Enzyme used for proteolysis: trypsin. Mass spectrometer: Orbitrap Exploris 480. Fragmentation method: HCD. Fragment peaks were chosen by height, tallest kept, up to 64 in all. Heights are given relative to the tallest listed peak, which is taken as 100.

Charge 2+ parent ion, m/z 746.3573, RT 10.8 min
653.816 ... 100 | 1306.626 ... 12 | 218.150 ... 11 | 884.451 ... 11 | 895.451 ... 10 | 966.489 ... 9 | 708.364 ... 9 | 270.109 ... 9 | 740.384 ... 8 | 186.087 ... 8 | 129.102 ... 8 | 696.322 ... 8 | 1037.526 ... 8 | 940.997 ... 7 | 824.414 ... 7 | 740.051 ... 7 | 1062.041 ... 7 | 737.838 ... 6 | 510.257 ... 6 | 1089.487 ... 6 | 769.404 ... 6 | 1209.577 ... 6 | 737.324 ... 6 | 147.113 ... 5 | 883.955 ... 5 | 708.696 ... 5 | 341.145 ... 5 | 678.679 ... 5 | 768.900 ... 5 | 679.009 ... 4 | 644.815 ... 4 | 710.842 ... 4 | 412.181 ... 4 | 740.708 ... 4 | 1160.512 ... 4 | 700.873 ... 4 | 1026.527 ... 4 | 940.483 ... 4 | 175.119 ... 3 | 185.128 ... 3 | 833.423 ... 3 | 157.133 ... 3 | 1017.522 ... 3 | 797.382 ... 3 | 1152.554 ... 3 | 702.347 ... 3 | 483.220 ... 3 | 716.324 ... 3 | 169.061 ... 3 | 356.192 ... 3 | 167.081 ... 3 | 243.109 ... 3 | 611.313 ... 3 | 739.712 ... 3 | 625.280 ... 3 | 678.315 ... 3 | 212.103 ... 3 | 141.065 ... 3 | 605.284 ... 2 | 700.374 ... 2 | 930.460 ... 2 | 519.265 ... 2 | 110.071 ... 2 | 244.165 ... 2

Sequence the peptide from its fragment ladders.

A neutral mass of 1490.700 Da follows from the precursor at m/z 746.3573 with charge 2+.

y-ion ladder, read starting at the C-terminus, from H2O plus a proton (19.018):
y1 147.113: +128.095 = K
y2 218.150: +71.037 = A
y4 510.257: +292.107 = tentatively E + Y, order unknown
y5 625.280: +115.023 = D
y6 696.322: +71.042 = A
y7 824.414: +128.092 = K
y8 895.451: +71.037 = A
y9 966.489: +71.038 = A
y10 1037.526: +71.037 = A
y11 1152.554: +115.028 = D
y12 1209.577: +57.023 = G
y13 1306.626: +97.049 = P
Subtracting the last y ion from MH+: 185.08 = tentatively A + N, or G + Q, order unknown

Putting the steps together: [185.08 Da]PGDAAAKAD[292.107 Da]AK. This is not a full sequence.

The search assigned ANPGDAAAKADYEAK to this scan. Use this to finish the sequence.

- AN: calculated 185.080, observed 185.08
- YE: calculated 292.106, observed 292.107
Whole peptide: calculated 1490.700 Da, measured 1490.700.

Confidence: 0.99
Assigned peaks: 147.113 y1, 218.150 y2, 510.257 y4, 625.280 y5, 696.322 y6, 824.414 y7, 895.451 y8, 966.489 y9, 1037.526 y10, 519.265 y10²⁺, 1152.554 y11, 1209.577 y12, 1306.626 y13, 653.816 y13²⁺, 710.842 y14²⁺, 186.087 b2, 129.102 y1-H2O, 678.315 y6-H2O, 644.815 y13-H2O²⁺, 169.061 b2-NH3, 483.220 b11-NH3²⁺, 737.838 p-NH3²⁺, 212.103 NP internal, 270.109 PGD internal, 341.145 PGDA internal, 412.181 PGDAA internal